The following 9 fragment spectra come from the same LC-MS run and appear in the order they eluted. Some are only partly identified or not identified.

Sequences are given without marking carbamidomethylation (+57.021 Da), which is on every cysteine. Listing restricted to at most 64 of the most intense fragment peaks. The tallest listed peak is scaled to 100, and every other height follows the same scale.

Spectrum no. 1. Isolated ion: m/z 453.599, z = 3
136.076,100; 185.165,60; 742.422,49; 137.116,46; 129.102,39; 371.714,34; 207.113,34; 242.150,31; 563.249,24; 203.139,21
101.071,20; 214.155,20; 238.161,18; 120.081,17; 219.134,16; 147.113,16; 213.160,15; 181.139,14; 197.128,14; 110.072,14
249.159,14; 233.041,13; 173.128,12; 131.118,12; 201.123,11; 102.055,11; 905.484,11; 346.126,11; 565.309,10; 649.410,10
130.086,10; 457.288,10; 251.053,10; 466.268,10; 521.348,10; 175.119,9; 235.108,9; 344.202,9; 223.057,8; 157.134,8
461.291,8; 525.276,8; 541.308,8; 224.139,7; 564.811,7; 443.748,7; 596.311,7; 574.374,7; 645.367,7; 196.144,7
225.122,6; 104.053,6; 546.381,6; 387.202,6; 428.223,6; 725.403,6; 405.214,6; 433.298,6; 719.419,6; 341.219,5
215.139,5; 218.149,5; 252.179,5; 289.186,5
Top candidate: VLQLYPNNKAAK
P(correct): 99%
Formula: C62H103N17O17
Assignments:
* 101.071 = immonium Q
* 129.102 = y1-H2O
* 130.086 = y1-NH3
* 136.076 = immonium Y
* 147.113 = y1
* 185.165 = a2
* 201.123 = y2-NH3
* 213.160 = b2
* 218.149 = y2
* 289.186 = y3
* 341.219 = b3
* 371.714 = y7++
* 405.214 = int. QLY
* 428.223 = int. NNKA
* 525.276 = int. PNNKA
* 565.309 = y10-NH3++
* 596.311 = int. PNNKAA
* 645.367 = y6
* 742.422 = y7
* 905.484 = y8

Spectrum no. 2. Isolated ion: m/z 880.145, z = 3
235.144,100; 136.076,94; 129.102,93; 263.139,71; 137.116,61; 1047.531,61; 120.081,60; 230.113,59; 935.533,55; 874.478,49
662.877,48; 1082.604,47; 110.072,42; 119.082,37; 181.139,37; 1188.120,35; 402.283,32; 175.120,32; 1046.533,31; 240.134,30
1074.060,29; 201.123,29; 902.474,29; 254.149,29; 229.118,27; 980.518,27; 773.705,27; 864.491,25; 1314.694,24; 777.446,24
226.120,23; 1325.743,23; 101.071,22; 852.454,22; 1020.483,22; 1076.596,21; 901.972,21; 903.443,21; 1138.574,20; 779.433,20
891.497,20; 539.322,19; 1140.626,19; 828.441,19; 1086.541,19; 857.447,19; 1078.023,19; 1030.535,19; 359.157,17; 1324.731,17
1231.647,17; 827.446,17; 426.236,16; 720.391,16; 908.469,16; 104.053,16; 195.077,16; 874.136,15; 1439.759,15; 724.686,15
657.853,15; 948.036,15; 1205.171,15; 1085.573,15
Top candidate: TQEKEQIKTLN[Deamidated]NKFASFIDKVR
P(correct): 99%
Formula: C117H192N32O37
Assignments:
* 101.071 = immonium Q
* 120.081 = immonium F
* 175.120 = y1
* 230.113 = b2
* 359.157 = b3
* 402.283 = y3
* 657.853 = b11++
* 662.877 = y11++
* 720.391 = y12++
* 827.446 = y14++
* 852.454 = b14++
* 857.447 = b7
* 864.491 = y7
* 874.136 = precursor-H2O+++
* 874.478 = precursor-NH3+++
* 891.497 = y15++
* 935.533 = y8
* 948.036 = y16++
* 1076.596 = y18++
* 1082.604 = y9
* 1140.626 = y19++
* 1205.171 = y20++
* 1314.694 = b11
* 1324.731 = y11
* 1325.743 = y11 iso1
* 1439.759 = y12

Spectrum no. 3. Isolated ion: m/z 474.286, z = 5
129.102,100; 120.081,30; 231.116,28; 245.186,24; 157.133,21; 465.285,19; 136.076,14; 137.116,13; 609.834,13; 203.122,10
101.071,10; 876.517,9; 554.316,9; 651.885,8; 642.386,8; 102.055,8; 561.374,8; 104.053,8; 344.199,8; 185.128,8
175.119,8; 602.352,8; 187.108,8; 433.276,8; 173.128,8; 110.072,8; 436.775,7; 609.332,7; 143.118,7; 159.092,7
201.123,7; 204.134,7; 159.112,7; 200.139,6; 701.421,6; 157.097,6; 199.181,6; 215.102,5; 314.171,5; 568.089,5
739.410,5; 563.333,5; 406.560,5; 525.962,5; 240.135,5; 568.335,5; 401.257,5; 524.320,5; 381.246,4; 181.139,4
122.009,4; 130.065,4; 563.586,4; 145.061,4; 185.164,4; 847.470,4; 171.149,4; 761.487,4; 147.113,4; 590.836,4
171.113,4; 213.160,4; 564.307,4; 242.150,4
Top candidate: VGSAKPGLQKVVDVLDSIKTKGK
P(correct): 99%
Formula: C105H187N29O32
Assignments:
* 101.071 = immonium Q
* 129.102 = a2
* 147.113 = y1
* 157.097 = b2
* 187.108 = y2-NH3
* 204.134 = y2
* 314.171 = int. VVD
* 381.246 = y7++
* 433.276 = y4
* 524.320 = b11-H2O++
* 561.374 = y5
* 602.352 = y11++
* 642.386 = y18+++
* 651.885 = y12++
* 701.421 = y13++
* 761.487 = y7
* 847.470 = b17++
* 876.517 = y8

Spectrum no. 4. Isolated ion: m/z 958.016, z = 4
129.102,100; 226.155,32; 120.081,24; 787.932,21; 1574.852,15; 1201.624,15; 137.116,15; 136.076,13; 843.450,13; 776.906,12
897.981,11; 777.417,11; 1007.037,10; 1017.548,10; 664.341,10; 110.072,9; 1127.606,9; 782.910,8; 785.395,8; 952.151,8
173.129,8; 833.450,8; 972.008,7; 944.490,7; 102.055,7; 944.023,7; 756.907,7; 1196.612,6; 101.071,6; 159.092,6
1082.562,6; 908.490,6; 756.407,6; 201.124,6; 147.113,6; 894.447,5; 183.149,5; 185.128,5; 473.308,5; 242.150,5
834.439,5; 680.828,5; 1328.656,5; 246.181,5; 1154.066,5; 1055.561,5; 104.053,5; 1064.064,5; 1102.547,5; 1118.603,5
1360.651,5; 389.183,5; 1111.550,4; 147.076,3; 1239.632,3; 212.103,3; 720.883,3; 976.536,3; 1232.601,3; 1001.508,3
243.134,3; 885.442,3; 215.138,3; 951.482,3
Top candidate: PKPINVRVTTMDAELEFAIQPNTTGKQLFDQVVK picked at isotope +1
P(correct): 90%
Formula: C171H279N45O52S
Assignments:
* 101.071 = immonium Q
* 102.055 = immonium E
* 104.053 = immonium M
* 120.081 = immonium F
* 129.102 = y1-H2O
* 147.113 = y1
* 173.129 = y3++
* 226.155 = b2
* 246.181 = y2
* 473.308 = y4
* 776.906 = b14++
* 787.932 = y14++
* 833.450 = b15++
* 843.450 = y15-NH3++
* 897.981 = b16++
* 908.490 = y16++
* 944.023 = y17++
* 976.536 = y8
* 1007.037 = b18++
* 1017.548 = y18++
* 1118.603 = b20-H2O++
* 1127.606 = b20++
* 1201.624 = y32+++
* 1574.852 = y14

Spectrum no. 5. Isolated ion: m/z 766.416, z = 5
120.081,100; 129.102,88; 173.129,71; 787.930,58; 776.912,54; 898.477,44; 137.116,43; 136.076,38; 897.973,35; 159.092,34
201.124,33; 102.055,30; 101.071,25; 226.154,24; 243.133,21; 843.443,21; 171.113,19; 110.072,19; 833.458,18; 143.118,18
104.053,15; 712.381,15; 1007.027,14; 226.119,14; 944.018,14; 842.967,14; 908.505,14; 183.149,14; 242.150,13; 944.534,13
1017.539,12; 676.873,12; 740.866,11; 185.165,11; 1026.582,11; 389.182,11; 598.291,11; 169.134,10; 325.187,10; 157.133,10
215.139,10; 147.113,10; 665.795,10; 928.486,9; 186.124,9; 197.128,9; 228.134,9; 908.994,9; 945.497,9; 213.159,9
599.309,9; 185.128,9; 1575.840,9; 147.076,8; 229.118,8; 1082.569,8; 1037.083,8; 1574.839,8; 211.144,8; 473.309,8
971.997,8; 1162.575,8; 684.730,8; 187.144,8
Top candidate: PKPINVRVTTMDAELEFAIQPNTTGKQLFDQVVK
P(correct): 90%
Formula: C171H279N45O52S
Assignments:
* 101.071 = immonium Q
* 102.055 = immonium E
* 104.053 = immonium M
* 120.081 = immonium F
* 129.102 = y1-H2O
* 147.113 = y1
* 157.133 = int. AI-CO
* 173.129 = y3++
* 183.149 = int. PI-CO
* 185.128 = int. AI
* 186.124 = int. GK
* 201.124 = int. VT
* 211.144 = int. PI
* 215.139 = int. EL-CO
* 226.119 = int. QP
* 226.154 = b2
* 228.134 = int. IN
* 242.150 = int. IQ
* 243.133 = int. EL
* 325.187 = int. PIN
* 473.309 = y4
* 676.873 = b12++
* 712.381 = b13++
* 776.912 = b14++
* 787.930 = y14++
* 833.458 = b15++
* 842.967 = y15-H2O++
* 843.443 = y15-NH3++
* 897.973 = b16++
* 898.477 = b16++ iso1
* 908.505 = y16++
* 944.018 = y17++
* 1007.027 = b18++
* 1017.539 = y18++
* 1574.839 = y14
* 1575.840 = y14 iso1

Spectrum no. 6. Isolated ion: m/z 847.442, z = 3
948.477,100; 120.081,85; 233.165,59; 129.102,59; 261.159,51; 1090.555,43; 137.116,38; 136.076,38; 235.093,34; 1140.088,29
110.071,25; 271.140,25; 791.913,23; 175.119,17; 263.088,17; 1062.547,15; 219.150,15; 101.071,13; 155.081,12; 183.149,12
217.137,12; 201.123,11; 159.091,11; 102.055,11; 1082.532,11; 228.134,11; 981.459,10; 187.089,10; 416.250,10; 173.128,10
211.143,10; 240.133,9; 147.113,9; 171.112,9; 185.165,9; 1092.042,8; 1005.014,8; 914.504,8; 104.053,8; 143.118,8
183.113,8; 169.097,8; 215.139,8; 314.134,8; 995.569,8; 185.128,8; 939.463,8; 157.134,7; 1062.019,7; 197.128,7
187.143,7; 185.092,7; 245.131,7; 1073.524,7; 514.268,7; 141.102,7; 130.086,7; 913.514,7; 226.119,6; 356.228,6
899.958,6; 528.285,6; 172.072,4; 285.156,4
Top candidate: LFVGNLPTDITEEDFKRLFER picked at isotope +1
P(correct): 85%
Other contenders: something else - 15%
Formula: C116H179N29O35
Assignments:
* 102.055 = immonium E
* 120.081 = immonium F
* 172.072 = int. GN
* 175.119 = y1
* 183.149 = int. LP-CO
* 187.143 = int. IT-CO
* 197.128 = int. IT-H2O
* 211.143 = int. LP
* 215.139 = int. IT
* 226.119 = y3++
* 228.134 = int. NL
* 233.165 = a2
* 261.159 = b2
* 271.140 = int. VGN
* 285.156 = int. GNL
* 314.134 = int. PTD
* 416.250 = y6-NH3++
* 514.268 = b5-NH3
* 791.913 = y12++
* 899.958 = y14++
* 939.463 = y15-H2O++
* 948.477 = y15++
* 995.569 = y7
* 1005.014 = y16++
* 1090.555 = y18++
* 1140.088 = y19++

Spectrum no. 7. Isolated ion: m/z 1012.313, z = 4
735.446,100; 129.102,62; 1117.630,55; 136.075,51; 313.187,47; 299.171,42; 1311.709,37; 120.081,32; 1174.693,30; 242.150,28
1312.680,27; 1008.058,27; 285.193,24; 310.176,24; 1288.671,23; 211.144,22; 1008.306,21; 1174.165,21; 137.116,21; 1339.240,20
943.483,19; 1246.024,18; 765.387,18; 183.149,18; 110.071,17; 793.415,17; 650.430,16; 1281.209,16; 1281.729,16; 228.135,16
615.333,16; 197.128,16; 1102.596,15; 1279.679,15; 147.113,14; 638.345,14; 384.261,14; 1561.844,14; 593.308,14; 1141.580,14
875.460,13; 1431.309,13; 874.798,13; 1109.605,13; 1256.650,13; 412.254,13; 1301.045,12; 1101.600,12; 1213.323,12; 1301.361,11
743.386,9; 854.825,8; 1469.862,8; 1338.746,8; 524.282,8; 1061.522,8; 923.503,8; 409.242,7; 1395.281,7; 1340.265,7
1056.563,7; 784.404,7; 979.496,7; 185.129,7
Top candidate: KEGNASGVSLLEALDTILPPTRPTDKPLRLPLQDVYK picked at isotope +1
P(correct): 90%
Formula: C181H302N48O56
Assignments:
* 129.102 = y1-H2O
* 136.075 = immonium Y
* 147.113 = y1
* 310.176 = y2
* 409.242 = y3
* 593.308 = b12++
* 735.446 = y12++
* 784.404 = b16-H2O++
* 793.415 = b16++
* 943.483 = b10
* 1056.563 = b11
* 1117.630 = y19++
* 1174.165 = y20++
* 1246.024 = b35+++
* 1256.650 = b13
* 1279.679 = b25-H2O++
* 1288.671 = b25++
* 1338.746 = y23++
* 1339.240 = y23++ iso1
* 1395.281 = y24++
* 1469.862 = y12

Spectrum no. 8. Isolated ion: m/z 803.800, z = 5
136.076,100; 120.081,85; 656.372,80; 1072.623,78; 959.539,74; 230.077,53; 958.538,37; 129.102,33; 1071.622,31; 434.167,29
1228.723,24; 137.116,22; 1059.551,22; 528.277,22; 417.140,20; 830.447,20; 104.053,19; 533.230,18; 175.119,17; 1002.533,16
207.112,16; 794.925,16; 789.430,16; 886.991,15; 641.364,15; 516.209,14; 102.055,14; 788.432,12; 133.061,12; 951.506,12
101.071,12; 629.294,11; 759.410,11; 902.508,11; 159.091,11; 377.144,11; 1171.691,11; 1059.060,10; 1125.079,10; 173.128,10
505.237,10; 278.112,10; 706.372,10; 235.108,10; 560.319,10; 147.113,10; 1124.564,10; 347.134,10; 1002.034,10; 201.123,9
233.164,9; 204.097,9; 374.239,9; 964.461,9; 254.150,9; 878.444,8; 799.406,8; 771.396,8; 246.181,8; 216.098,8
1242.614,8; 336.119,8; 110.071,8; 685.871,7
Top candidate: DGYNYTLSKTEFLSFMNTELAAFTKNQKDPGVLDR picked at isotope +1
P(correct): 80%
Other contenders: DGYNYTLSKTEFLSFMN[Deamidated]TELAAFTKNQKDPGVLDR - 10%
The extra dalton could be deamidation or an isotope peak.
Assignments for the leading candidate:
* 101.071 = immonium Q
* 102.055 = immonium E
* 104.053 = immonium M
* 120.081 = immonium F
* 136.076 = immonium Y
* 175.119 = y1
* 254.150 = int. PGV
* 336.119 = b3
* 656.372 = y6
* 685.871 = y12++
* 706.372 = y19+++
* 759.410 = y13++
* 771.396 = y7
* 794.925 = y14++
* 830.447 = y15++
* 886.991 = y16++
* 951.506 = y17++
* 1002.034 = y18++
* 1002.533 = y18++ iso1
* 1059.060 = y19++
* 1124.564 = y20++

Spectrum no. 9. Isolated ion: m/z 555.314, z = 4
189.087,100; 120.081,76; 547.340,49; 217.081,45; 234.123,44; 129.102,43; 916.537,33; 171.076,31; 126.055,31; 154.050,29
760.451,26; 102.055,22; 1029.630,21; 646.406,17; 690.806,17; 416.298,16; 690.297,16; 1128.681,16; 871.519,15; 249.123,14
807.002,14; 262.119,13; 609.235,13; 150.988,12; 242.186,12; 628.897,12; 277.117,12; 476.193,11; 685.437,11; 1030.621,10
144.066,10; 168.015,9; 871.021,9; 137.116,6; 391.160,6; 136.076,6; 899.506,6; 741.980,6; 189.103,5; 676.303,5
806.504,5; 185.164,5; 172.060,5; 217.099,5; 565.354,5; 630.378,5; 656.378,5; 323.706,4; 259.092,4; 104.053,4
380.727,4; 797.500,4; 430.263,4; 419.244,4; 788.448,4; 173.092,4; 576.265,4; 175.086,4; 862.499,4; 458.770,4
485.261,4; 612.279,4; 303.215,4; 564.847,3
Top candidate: SENFEELLKVLGVNVMLRK
P(correct): 99%
Formula: C99H168N26O29S
Assignments:
* 102.055 = immonium E
* 104.053 = immonium M
* 120.081 = immonium F
* 129.102 = y1-H2O
* 189.087 = a2
* 217.081 = b2
* 234.123 = int. NF-CO
* 242.186 = int. LK
* 249.123 = int. FE-CO
* 259.092 = int. EE
* 262.119 = int. NF
* 277.117 = int. FE
* 303.215 = y2
* 323.706 = y5++
* 380.727 = y6++
* 391.160 = int. ENF
* 416.298 = y3
* 430.263 = y7++
* 458.770 = y8++
* 485.261 = int. EELL
* 547.340 = y4
* 564.847 = y10++
* 565.354 = y10++ iso1
* 628.897 = y11++
* 646.406 = y5
* 685.437 = y12++
* 741.980 = y13++
* 760.451 = y6
* 797.500 = y14-H2O++
* 806.504 = y14++
* 862.499 = y15-NH3++
* 871.021 = y15++
* 871.519 = y15++ iso1
* 899.506 = y8-NH3
* 916.537 = y8
* 1029.630 = y9
* 1128.681 = y10

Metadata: Sample: Homo sapiens. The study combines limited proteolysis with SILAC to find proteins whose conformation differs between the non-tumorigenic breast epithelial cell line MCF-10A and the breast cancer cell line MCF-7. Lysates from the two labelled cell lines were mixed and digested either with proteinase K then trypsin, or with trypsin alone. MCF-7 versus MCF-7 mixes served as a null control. Sample details: strain: MCF-7; material: cell lysate; method: SILAC, Q Exactive; silac pair: MCF-7 vs MCF-7 control. Proteolysis: trypsin. Which fragmentation method? HCD.